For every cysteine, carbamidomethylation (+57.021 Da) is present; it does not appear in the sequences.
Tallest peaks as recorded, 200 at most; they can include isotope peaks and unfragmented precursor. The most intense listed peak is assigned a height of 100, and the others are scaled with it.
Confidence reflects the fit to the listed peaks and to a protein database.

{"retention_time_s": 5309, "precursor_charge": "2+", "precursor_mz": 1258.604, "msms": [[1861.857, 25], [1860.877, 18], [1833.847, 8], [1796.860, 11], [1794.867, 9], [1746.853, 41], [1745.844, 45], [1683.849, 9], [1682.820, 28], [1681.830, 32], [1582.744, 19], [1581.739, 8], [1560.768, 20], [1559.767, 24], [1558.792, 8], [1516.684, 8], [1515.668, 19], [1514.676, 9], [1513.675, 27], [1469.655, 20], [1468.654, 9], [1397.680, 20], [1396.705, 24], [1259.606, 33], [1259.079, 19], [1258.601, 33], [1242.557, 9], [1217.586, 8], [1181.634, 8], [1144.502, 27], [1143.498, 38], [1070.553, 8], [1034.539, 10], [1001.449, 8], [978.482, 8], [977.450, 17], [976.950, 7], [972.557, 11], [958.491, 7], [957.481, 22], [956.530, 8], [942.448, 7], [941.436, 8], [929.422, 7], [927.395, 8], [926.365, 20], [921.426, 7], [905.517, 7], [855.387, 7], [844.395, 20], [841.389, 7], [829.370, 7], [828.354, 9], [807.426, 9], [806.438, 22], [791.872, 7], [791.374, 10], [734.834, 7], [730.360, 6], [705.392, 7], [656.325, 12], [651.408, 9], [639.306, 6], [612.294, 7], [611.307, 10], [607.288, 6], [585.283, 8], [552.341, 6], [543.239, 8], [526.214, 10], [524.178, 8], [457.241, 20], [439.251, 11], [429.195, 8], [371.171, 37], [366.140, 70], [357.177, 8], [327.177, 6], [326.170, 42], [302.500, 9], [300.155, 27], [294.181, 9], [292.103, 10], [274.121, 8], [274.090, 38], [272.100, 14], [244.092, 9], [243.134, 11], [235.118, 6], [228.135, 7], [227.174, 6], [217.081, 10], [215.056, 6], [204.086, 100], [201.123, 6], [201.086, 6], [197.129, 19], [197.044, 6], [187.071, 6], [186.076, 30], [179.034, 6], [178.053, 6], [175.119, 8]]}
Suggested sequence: DALENIDPATQMM(+15.99)ILNCIYFK
How sure: leaning
Could also be: DALENIDPATQM(+15.99)MILNCIYFK (doubtful)
Too few site-determining ions to place the modification firmly.
Taxon: Homo sapiens
Identified fragments under the best match:
1745.844,y14
326.170,int(IDP)
1746.853,y14 iso1
1258.601,precursor^2
1681.830,y14-CH4SO
1682.820,y14-CH4SO iso1
300.155,b3
1559.767,y12-H2O
957.481,y7
457.241,y3
1560.768,y12-H2O iso1
844.395,y6
1860.877,y15
656.325,b6
1796.860,y15-CH4SO
526.214,b5-NH3
294.181,y2
543.239,b5
357.177,int(LEN)
1217.586,y9
429.195,b4
1070.553,y8
978.482,y16-H2O^2
921.426,b9-H2O
958.491,y7 iso1
187.071,b2
730.360,y5
327.177,int(IDP) iso1
639.306,b6-NH3
Likely co-fragmented peptide: VVTFCDYAYNTFQVTTGGMVLK, charge 2, m/z 1257.61; its peaks: b5 607.288, y7 705.392, y8 806.438, y14 1558.792

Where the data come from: Sample organism: Homo sapiens. Recorded for this sample: material: depleted plasma; treatment: adalimumab; clinical group: axial spondyloarthritis, non-responder. Proteins were digested with trypsin. The data come from Q Exactive HF.